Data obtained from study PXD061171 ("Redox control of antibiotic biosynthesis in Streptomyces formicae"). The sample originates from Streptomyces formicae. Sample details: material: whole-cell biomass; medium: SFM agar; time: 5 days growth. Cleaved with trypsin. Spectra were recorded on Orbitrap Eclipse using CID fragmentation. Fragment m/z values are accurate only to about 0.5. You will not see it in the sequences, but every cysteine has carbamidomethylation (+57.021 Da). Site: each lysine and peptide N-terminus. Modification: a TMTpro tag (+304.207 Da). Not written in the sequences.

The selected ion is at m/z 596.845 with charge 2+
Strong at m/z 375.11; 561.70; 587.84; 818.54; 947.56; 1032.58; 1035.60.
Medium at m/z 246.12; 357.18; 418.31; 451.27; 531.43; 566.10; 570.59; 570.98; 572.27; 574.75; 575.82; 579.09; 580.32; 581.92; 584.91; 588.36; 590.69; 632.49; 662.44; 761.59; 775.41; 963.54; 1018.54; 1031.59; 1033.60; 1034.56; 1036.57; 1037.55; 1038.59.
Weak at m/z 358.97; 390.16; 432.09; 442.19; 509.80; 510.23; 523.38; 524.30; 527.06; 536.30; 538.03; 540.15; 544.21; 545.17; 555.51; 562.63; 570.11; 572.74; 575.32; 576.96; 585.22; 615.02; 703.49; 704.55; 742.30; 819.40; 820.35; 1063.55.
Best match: LLTADEAR
Confidence: secure
Next best: none
Molecular formula: C45[13C]7H90N12[15N]2O17
Explained intensity: 38%
Species: Streptomyces formicae
Precursor neutral mass: 1191.675 Da
Matched peaks: b5 at 818.54; b6 at 947.56; y3 at 375.11; p-H2O(2+) at 587.84; y2 at 246.12; b1 at 418.31; y7 at 775.41; b7 at 1018.54; b3 at 632.49; b2 at 531.43; y6 at 662.44; y3-H2O at 357.18; b5+i at 819.40; b4 at 703.49; y5-NH3 at 544.21